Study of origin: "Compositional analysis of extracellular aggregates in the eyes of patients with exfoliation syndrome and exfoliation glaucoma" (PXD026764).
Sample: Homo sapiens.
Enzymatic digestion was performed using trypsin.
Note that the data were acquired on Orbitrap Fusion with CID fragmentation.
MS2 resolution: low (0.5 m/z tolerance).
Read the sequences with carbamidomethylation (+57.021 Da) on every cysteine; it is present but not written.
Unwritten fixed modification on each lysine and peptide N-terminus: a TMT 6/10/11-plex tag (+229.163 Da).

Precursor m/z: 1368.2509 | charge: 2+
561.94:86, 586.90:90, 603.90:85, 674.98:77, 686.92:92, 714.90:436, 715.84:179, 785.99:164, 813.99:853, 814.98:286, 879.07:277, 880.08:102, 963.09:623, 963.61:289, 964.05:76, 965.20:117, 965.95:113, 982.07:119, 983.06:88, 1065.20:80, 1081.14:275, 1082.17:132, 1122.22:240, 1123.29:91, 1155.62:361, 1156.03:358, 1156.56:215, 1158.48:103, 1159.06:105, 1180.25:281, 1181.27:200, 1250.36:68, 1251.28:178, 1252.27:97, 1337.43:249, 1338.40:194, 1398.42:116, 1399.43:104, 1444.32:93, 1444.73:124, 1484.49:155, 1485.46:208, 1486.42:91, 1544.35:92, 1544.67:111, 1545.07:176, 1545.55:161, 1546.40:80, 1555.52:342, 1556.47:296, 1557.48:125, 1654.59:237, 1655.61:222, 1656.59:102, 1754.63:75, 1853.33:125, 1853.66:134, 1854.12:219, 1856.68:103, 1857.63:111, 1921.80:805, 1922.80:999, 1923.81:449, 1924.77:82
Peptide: ENNQVPAVVAFSQGSVGFLWK (0.99)
Mods: only the fixed ones
Precursor error: +0.9 ppm
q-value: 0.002
From protein: Nidogen-1 (NID1, P14543)
Position in protein: 211-231
Precursor neutral mass: 2734.487 Da
Fragment annotation:
561.94:86 y2, 586.90:90 b3, 603.90:85 ?, 674.98:77 y3, 686.92:92 a4, 714.90:436 b4, 715.84:179 b4 13C, 785.99:164 a5, 813.99:853 b5, 814.98:286 b5 13C, 879.07:277 y5, 880.08:102 y5 13C, 963.09:623 ?, 963.61:289 ?, 964.05:76 ?, 965.20:117 b7-NH3, 965.95:113 ?, 982.07:119 b7, 983.06:88 b7 13C, 1065.20:80 y7, 1081.14:275 b8, 1082.17:132 b8 13C, 1122.22:240 y8, 1123.29:91 y8 13C, 1155.62:361 ?, 1156.03:358 ?, 1156.56:215 ?, 1158.48:103 ?, 1159.06:105 ?, 1180.25:281 b9, 1181.27:200 b9 13C, 1250.36:68 y9, 1251.28:178 b10, 1252.27:97 b10 13C, 1337.43:249 y10, 1338.40:194 y10 13C, 1398.42:116 b11, 1399.43:104 b11 13C, 1444.32:93 ?, 1444.73:124 ?, 1484.49:155 y11, 1485.46:208 b12, 1486.42:91 b12 13C, 1544.35:92 ?, 1544.67:111 ?, 1545.07:176 ?, 1545.55:161 ?, 1546.40:80 ?, 1555.52:342 y12, 1556.47:296 y12 13C, 1557.48:125 ?, 1654.59:237 y13, 1655.61:222 y13 13C, 1656.59:102 ?, 1754.63:75 ?, 1853.33:125 ?, 1853.66:134 ?, 1854.12:219 ?, 1856.68:103 b16, 1857.63:111 b16 13C, 1921.80:805 y16, 1922.80:999 y16 13C, 1923.81:449 ?, 1924.77:82 ?